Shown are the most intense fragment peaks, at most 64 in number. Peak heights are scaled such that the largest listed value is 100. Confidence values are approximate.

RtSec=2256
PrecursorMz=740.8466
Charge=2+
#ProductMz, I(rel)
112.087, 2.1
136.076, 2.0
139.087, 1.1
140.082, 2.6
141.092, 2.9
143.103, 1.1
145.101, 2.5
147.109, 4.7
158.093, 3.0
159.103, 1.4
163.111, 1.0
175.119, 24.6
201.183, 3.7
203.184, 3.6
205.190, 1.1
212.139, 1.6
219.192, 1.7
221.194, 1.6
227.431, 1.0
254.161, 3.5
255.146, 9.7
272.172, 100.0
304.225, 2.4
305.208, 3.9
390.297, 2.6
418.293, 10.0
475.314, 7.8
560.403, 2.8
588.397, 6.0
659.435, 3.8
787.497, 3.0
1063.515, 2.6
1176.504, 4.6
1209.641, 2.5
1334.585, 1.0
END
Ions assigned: 175.119 [y1], 158.093 [y1-NH3], 112.087 [R-NH3 immonium], 136.076 [Y immonium]
Possible identities:
- [+304.2054]-SMMMSYAAER [60%]
Looks chimeric with: [+304.2054]-IGLAQYSGDPR (2+, m/z 740.91): 272.172 [y2], 659.435 [b4], 787.497 [b5], 1063.515 [y10], 1209.641 [b9]

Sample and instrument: The biological material was derived from Capra hircus. Experimental condition: strain: Anhui white goat; material: ovary; itraq mix: prepubertal and pubertal ovaries. Cleavage enzyme: trypsin. Data were collected on Q Exactive HF.